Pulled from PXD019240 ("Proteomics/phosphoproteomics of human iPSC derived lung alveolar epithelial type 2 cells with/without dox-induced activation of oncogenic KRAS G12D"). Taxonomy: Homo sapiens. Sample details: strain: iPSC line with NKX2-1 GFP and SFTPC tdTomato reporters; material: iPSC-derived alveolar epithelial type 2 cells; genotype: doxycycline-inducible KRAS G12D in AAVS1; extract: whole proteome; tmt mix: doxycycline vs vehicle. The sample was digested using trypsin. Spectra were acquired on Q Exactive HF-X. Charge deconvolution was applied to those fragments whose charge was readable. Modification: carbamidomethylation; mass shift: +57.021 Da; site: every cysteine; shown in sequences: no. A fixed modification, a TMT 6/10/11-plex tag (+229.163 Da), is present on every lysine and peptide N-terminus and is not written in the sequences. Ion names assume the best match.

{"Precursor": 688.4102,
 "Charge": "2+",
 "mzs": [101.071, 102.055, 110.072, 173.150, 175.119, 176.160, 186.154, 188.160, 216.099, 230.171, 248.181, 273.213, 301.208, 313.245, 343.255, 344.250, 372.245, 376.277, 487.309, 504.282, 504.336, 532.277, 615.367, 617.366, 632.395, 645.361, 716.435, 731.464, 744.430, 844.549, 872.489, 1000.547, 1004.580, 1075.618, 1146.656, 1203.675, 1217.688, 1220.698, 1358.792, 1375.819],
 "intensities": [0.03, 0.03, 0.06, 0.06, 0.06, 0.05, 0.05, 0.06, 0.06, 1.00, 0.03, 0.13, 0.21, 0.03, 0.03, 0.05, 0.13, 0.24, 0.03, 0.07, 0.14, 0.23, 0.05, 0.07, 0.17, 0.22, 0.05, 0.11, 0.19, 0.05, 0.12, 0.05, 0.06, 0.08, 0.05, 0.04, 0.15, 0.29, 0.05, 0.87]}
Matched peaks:
- 376.277: y1+ +K
- 504.336: y2+ +Q
- 632.395: y3+ +Q
- 731.464: y4+ +V
- 844.549: y5+ +L
- 1004.580: y6+ +C
- 1075.618: y7+ +A
- 301.208: b1+ +A
- 372.245: b2+ +A
- 532.277: b3+ +C
- 645.361: b4+ +L
- 744.430: b5+ +V
- 872.489: b6+ +Q
- 1000.547: b7+ +Q
- 487.309: y2-NH3+
- 615.367: y3-NH3+
- 273.213: a1+
- 344.250: a2+
- 504.282: a3+
- 617.366: a4+
- 716.435: a5+
- 1375.819: parent+
- 101.071: imm Q
- 230.171: intact tag
Call: AACLVQQK (confidence 99%)
Mods: only the fixed ones; Elemental formula: C54[13C]8H108N14[15N]2O16S; Calculated mass: 1374.8059 Da; Error: -0.0 ppm; Explained intensity: 80%; Bond coverage: 7 of 7; Source protein: Ankyrin repeat and IBR domain-containing protein 1 (ANKIB1, Q9P2G1); Protein positions: 713-720; Protein's organism: Homo sapiens; Neutral mass: 1374.806 Da